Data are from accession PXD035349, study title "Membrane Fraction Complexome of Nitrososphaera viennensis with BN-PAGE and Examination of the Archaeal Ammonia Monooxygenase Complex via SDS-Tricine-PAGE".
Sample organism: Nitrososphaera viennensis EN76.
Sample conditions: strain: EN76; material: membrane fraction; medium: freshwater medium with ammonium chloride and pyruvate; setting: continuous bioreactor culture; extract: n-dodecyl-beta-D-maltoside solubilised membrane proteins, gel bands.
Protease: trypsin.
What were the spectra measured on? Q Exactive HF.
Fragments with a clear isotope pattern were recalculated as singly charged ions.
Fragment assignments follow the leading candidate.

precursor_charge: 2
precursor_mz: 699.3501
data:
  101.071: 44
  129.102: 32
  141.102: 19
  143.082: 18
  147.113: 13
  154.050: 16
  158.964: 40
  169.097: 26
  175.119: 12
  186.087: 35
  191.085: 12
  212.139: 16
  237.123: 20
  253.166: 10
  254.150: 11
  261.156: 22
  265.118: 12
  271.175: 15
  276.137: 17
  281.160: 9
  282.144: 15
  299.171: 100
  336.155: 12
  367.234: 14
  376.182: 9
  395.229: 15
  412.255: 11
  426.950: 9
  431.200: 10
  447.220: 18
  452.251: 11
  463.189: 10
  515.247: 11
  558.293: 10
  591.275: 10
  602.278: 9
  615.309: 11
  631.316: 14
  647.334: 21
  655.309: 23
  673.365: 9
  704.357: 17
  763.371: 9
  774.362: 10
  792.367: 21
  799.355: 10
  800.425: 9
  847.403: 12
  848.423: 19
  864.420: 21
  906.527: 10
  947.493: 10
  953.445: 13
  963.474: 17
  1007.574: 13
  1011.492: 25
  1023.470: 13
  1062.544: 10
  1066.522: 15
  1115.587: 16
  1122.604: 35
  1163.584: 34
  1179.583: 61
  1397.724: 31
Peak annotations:
mz,ion
175.12,y1 +R
963.47,y9
1062.54,y10 +V
265.12,b2 +TY
336.16,b3 +A
271.18,y2-NH3
558.29,y11-H2O^2
237.12,a2
Candidate: TYAVDSSTDIGLR
Probability: 90%
PTMs: none | Molecular formula: C59H96N16O23 | Theoretical neutral mass: 1396.6834 Da | Error: +1.6 ppm | From protein: Protein pelota homolog (pelA, A0A060HN38) | Protein positions: 360-372 | Protein's organism: Nitrososphaera viennensis | Neutral mass: 1396.686 Da | Order not fixed by the main ion series: T1-Y2, D5-L12